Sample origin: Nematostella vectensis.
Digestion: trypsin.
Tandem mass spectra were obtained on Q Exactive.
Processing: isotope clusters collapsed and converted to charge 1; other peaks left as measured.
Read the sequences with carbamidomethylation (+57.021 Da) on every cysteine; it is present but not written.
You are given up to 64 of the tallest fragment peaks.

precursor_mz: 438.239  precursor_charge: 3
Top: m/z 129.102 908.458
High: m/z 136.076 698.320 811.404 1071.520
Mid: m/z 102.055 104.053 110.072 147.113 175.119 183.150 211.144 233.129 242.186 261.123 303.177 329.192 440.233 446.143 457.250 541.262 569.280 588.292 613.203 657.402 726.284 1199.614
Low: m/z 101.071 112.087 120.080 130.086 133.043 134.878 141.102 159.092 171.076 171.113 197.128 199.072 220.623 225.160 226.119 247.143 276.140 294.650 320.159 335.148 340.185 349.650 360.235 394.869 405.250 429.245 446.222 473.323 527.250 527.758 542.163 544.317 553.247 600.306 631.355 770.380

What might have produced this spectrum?
LKYPLEEHQR, probability 99%

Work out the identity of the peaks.
101.071 is imm Q | 102.055 is imm E | 110.072 is imm H | 112.087 is imm R-NH3 | 136.076 is imm Y | 175.119 is y1 | 183.150 is PL-CO internal | 211.144 is PL internal | 220.623 is y3++ | 225.160 is b2-NH3 | 233.129 is YP-CO internal | 242.186 is b2 | 261.123 is YP internal | 276.140 is y4-H2O++ | 303.177 is y2 | 340.185 is PLE internal | 405.250 is b3 | 440.233 is y3 | 446.222 is y7-NH3++ | 569.280 is y4 | 600.306 is y9++ | 698.320 is y5 | 811.404 is y6 | 908.458 is y7 | 1071.520 is y8 | 1199.614 is y9